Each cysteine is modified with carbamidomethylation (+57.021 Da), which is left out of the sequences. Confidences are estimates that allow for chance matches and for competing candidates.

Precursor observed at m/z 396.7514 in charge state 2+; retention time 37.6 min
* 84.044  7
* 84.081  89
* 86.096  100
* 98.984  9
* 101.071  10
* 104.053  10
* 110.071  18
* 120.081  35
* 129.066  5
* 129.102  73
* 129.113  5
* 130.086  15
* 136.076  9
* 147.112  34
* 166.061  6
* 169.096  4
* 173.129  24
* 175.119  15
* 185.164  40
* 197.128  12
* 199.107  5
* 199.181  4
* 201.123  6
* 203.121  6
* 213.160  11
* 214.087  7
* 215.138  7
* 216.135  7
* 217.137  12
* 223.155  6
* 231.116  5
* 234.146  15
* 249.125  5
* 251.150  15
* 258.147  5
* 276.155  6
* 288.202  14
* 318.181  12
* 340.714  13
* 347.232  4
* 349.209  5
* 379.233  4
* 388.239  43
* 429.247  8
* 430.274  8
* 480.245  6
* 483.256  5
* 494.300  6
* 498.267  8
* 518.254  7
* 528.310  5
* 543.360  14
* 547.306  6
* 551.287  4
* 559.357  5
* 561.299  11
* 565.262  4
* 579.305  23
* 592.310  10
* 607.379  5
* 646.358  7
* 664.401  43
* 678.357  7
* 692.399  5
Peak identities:
y1	147.11
y2	234.15
y3	347.23
y4	494.30
y5	607.38
y6	664.40
b5	559.36
y1-H2O	129.10
y1-NH3	130.09
y2-H2O	216.14
b2-NH3	169.10
b4-NH3	429.25
prec-NH3++	388.24
int GLF	318.18
K-NH3 immonium	84.08
L/I immonium	86.10
F immonium	120.08
Peptide: KGLFLSK, 0.99
Modified residues: none
Elemental formula: C38H65N9O9
Calculated monoisotopic mass: 791.4905 Da
Mass error: -2.9 ppm
Explained intensity: 53%
Cleavages seen: 6 of 6
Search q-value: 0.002
Measured neutral mass: 791.488 Da

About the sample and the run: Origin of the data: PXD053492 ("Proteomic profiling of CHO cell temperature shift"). The sample was sourced from Cricetulus griseus. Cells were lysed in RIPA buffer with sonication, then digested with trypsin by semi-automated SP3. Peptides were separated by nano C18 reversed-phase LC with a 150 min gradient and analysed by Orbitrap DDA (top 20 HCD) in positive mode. Experimental condition: strain: CHO-K1 (monoclonal antibody producing); material: cells; medium: SFM-II; treatment: temperature shift to 31 °C. The sample was digested using trypsin. How were the spectra acquired? On Orbitrap Eclipse, using HCD.